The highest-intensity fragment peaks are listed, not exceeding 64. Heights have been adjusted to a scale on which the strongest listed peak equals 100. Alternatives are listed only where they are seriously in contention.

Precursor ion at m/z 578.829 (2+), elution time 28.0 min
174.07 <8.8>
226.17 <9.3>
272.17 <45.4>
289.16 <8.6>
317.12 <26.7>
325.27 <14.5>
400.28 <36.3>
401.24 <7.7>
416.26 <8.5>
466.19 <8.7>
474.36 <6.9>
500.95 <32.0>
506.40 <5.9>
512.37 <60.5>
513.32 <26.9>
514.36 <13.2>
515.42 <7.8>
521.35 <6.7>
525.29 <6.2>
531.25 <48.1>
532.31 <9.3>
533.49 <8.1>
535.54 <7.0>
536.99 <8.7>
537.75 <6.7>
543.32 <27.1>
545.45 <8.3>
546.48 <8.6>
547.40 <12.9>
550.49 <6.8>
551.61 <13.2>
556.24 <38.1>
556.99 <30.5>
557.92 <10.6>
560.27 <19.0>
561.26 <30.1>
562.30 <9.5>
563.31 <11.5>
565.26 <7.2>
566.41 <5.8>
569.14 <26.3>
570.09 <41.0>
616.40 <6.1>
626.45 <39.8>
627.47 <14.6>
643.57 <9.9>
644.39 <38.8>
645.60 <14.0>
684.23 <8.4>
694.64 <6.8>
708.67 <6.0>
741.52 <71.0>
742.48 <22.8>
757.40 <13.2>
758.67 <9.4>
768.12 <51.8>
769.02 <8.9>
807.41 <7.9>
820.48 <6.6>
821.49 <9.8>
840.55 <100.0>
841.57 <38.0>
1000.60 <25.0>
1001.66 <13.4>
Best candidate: (cam)-VC(cam)VDLLKPR (fairly confident, 85%)
Formula: C50H89N15O14S
Theoretical neutral mass: 1155.6434 Da
Intensity explained: 51%
Backbone bonds with an ion: 7 of 8
From protein: Putative succinate-semialdehyde dehydrogenase [NADP(+)] 2 (gabD2, P9WNX7)
Organism: Mycobacterium tuberculosis
Measured neutral mass: 1155.643 Da
Residues whose order the peaks leave open: P8-R9
Labelled peaks: y_2 = 272.17, a_2 = 289.16, b_2 = 317.12, y_3 = 400.28, y_3+i = 401.24, b_3 = 416.26, y_8^2 = 500.95, b_4 = 531.25, b_4+i = 532.31, precursor-18^2 = 570.09, a_5 = 616.40, y_5 = 626.45, y_5+i = 627.47, b_5 = 644.39, y_6 = 741.52, y_6+i = 742.48, b_6 = 757.40, y_7 = 840.55, y_7+i = 841.57, y_8 = 1000.60, y_8+i = 1001.66

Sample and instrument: Species: Mycobacterium tuberculosis variant bovis BCG. The sample: strain: BCG; material: membrane vesicles; extract: SDS-PAGE in-gel tryptic digest. The proteins were cleaved with trypsin. Instrument = LTQ Orbitrap Velos Pro. The fragment scans are low resolution (about ±0.5 m/z).